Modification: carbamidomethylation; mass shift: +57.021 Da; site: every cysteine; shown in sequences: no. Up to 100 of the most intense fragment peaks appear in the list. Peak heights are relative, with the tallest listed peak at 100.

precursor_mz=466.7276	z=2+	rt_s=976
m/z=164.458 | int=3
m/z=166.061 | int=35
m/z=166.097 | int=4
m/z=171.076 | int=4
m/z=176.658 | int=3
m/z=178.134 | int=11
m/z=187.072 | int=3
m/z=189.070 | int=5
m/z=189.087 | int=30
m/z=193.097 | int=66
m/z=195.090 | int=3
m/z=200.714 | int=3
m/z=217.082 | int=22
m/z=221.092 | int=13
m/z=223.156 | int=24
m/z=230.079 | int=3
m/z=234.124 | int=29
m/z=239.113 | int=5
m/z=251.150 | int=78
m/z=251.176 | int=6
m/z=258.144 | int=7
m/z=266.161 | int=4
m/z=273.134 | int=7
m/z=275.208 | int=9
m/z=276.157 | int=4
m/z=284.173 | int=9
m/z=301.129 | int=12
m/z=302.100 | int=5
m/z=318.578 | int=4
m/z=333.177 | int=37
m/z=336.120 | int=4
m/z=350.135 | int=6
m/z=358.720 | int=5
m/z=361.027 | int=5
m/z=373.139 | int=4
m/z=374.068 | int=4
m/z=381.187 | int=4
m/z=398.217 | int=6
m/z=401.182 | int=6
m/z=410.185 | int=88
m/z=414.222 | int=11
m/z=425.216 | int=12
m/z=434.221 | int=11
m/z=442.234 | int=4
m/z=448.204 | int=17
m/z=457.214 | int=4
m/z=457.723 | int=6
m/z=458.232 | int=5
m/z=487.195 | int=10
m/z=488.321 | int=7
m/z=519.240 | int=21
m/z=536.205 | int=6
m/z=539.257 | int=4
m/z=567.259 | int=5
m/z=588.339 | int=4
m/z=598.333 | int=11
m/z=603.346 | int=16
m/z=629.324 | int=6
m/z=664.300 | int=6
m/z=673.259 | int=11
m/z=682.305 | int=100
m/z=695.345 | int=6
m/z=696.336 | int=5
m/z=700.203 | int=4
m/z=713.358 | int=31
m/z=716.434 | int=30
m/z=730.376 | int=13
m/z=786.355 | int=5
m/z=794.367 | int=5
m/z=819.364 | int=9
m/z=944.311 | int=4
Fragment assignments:
mz,ion
276.157,y2+
333.177,y3+
448.204,y4+
519.240,y5+
682.305,y6+
819.364,y7+
410.185,y7++
251.150,b2+
258.144,y2-H2O+
664.300,y6-H2O+
401.182,y7-H2O++
234.124,b4-H2O++
223.156,a2+
457.723,parent-H2O++
187.072,internal AD
273.134,internal HY-CO
301.129,internal HY
302.100,internal DGE
350.135,internal YAD
487.195,internal HYAD
Candidate peptides:
  LHYADGEK - confident
Theoretical neutral mass: 931.4399 Da
Share of listed intensity explained: 49%
Cleavages seen: 6 of 7
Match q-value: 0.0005
Taxon: Aquifex aeolicus
Residues the ladder does not order: E7-K8

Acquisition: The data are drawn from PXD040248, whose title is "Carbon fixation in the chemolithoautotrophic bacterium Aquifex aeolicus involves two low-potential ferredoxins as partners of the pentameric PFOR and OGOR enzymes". Organism of origin: Aquifex aeolicus. Experimental condition: strain: VF5; material: cells; medium: SME mineral medium with thiosulfate under H2/CO2; time: late exponential phase; extract: total protein extract (5% SDS), S-Trap digestion. Proteolytic enzyme: trypsin. Mass spectrometer: Q Exactive. Fragmentation method: HCD.